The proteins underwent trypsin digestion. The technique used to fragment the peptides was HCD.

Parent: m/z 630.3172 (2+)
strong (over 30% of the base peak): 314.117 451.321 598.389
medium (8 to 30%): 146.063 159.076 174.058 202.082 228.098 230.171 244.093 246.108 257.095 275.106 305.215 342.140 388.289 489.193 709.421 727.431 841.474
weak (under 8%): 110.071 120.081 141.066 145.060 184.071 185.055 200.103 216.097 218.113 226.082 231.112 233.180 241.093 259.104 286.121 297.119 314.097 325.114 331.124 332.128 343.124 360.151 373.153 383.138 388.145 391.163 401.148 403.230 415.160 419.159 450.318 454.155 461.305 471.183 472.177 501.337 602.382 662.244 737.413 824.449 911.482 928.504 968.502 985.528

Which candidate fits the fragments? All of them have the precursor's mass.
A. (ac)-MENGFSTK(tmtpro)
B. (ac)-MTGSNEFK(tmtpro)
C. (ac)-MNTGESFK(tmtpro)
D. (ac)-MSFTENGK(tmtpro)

B, namely (ac)-MTGSNEFK(tmtpro).

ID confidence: very strong, 99%
Ions assigned: {"y1": 451.321, "y2": 598.389, "y3": 727.431, "y4": 841.474, "y5": 928.504, "y6": 985.528, "b1": 174.058, "b2": 275.106, "b3": 332.128, "b4": 419.159, "b6": 662.244, "y3-H2O": 709.421, "y4-NH3": 824.449, "y5-NH3": 911.482, "y6-NH3": 968.502, "b2-H2O": 257.095, "b3-H2O": 314.117, "b4-H2O": 401.148, "a1": 146.063, "a4": 391.163, "TG-H2O internal": 141.066, "GS internal": 145.060, "TG internal": 159.076, "SN-H2O internal": 184.071, "SN internal": 202.082, "NE-CO internal": 216.097, "NE-H2O internal": 226.082, "TGS-H2O internal": 228.098, "GSN-H2O internal": 241.093, "NE internal": 244.093, "TGS internal": 246.108, "GSN internal": 259.104, "SNE internal": 331.124, "TGSN internal": 360.151, "GSNE internal": 388.145, "F immonium": 120.081, "tag ion": 305.215}